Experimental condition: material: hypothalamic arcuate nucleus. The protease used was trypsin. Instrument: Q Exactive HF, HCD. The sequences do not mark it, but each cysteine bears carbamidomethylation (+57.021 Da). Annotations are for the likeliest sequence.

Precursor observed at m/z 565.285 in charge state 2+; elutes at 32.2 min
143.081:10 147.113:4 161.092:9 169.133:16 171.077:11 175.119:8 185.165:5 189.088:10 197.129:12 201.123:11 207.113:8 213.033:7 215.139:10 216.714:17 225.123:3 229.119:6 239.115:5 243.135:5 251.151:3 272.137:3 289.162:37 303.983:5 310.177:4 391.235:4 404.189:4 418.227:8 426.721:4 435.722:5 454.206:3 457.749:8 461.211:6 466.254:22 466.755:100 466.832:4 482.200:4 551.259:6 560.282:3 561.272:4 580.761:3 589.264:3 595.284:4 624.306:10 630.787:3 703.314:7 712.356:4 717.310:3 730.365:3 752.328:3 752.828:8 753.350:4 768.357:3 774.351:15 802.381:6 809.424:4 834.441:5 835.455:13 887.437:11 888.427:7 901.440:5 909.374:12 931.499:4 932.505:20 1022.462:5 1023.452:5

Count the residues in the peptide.
It contains 10 residues.

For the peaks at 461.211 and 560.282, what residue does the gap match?
Gap of 99.071 observed, consistent with residue mass 99.068 for valine (V).

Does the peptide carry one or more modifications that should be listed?
None.

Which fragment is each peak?
mz,ion
175.119,y1
289.162,y2
404.189,y3
461.211,y4
560.282,y5
802.381,y7
229.119,b2
272.137,y2-NH3
310.177,b3-H2O
201.123,a2

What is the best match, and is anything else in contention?
DIVNQVGDNR (0.99)

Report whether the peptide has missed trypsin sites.
It has none.

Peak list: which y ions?
y1, y2, y3, y4, y5 and y7.

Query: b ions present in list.
b2.